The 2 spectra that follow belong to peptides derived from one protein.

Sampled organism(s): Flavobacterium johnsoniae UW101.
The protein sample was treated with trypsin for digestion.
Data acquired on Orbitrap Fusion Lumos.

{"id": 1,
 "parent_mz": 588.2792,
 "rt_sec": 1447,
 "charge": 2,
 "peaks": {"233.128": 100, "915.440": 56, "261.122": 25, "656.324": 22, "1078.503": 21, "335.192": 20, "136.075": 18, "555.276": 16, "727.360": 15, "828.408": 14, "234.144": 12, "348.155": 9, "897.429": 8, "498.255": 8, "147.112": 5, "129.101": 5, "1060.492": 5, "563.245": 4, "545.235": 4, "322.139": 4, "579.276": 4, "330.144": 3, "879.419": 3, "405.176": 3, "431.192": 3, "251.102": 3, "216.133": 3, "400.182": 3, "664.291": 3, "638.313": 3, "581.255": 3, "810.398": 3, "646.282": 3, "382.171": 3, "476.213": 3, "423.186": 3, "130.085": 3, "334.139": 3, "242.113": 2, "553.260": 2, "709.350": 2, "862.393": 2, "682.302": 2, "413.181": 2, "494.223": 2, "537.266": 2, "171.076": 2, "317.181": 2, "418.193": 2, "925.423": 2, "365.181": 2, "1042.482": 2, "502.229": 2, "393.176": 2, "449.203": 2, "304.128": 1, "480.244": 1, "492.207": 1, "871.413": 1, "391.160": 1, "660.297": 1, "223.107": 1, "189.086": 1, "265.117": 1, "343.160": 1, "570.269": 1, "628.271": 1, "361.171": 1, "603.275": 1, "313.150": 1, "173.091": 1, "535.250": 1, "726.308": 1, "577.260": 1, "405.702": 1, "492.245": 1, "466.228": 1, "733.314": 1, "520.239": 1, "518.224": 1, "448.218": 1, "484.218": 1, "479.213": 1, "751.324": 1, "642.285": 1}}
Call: PYSTATGYTSK, 99%
Fragment ions: 129.101 y1-H2O, 130.085 y1-NH3, 136.075 imm(Y), 147.112 y1, 171.076 int. ST-H2O, 173.091 int. TA, 189.086 int. ST, 216.133 y2-H2O, 223.107 int. YS-CO, 233.128 a2, 234.144 y2, 251.102 int. YS, 261.122 b2, 265.117 int. YT, 304.128 int. TGY-H2O, 317.181 y3-H2O, 322.139 int. TGY, 330.144 b3-H2O, 335.192 y3, 348.155 b3, 361.171 int. STAT, 393.176 int. ATGY, 405.702 y8-H2O 2+, 423.186 int. YSTA, 431.192 b4-H2O, 449.203 b4, 480.244 y4-H2O, 492.245 a5, 498.255 y4, 502.229 b5-H2O, 520.239 b5, 537.266 y5-H2O, 555.276 y5, 579.276 prec-H2O 2+, 603.275 b6-H2O, 638.313 y6-H2O, 656.324 y6, 660.297 b7-H2O, 709.350 y7-H2O, 727.360 y7, 810.398 y8-H2O, 828.408 y8, 897.429 y9-H2O, 915.440 y9, 1060.492 y10-H2O, 1078.503 y10

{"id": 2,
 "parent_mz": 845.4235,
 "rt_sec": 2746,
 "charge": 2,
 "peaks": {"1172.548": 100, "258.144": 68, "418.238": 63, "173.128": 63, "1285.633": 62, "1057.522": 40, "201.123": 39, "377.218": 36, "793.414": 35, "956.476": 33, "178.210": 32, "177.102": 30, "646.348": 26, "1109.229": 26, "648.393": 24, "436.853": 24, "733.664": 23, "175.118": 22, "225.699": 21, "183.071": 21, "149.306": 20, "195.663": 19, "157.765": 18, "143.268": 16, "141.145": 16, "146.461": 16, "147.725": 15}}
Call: SLGFLDTYFIDATAR, 99%
Fragment ions: 173.128 a2, 175.118 y1, 201.123 b2, 258.144 b3, 418.238 y4, 646.348 y6, 793.414 y7, 956.476 y8, 1057.522 y9, 1172.548 y10, 1285.633 y11

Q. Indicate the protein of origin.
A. SusC-like TonB-dependent receptor (Fjoh_0403, A5FMY7).

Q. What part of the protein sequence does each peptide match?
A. SLGFLDTYFIDATAR (641-655), PYSTATGYTSK (777-787).

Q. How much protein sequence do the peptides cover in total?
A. 26/1083 residues (2%).